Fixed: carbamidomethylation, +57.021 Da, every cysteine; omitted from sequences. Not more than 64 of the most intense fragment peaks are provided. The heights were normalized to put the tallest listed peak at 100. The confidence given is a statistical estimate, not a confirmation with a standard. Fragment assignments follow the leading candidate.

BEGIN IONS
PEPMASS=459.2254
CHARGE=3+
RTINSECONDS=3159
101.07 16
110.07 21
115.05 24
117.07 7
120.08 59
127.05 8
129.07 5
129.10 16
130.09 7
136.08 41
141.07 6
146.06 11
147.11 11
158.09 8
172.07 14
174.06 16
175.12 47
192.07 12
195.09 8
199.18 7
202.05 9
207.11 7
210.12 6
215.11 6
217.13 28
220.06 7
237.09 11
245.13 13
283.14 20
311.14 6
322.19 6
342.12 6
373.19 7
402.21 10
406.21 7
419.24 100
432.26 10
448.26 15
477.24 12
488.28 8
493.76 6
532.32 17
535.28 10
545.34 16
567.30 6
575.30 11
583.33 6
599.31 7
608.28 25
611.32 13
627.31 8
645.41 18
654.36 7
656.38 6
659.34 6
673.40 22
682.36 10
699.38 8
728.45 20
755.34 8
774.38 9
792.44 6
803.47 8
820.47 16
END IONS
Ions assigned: {"175.12": "y1 +R", "322.19": "y2 +F", "419.24": "y3 +P", "210.12": "y3++", "532.32": "y4 +L", "645.41": "y5 +L", "792.44": "y6 +M[+15.9949]", "493.76": "y8++ +GH", "115.05": "b2 +GG", "172.07": "b3 +G", "158.09": "y1-NH3", "402.21": "y3-NH3", "728.45": "y6-CH4SO", "342.12": "M[+15.9949]GH internal", "110.07": "imm(H)", "120.08": "imm(F)"}
Possible identities:
#1 GGGAM[+15.9949]GHM[+15.9949]LLPFR	near certain
Chemical formula: C59H94N18O16S2; Calculated monoisotopic mass: 1374.6537 Da; Matched intensity: 40%; Neutral mass: 1374.654 Da

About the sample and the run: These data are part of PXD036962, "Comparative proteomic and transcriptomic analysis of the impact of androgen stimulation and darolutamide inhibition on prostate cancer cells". Sample origin: Homo sapiens. Sample conditions: strain: VCaP; material: prostate cancer cell line. Protease used: trypsin. Measured on Q Exactive Plus (HCD).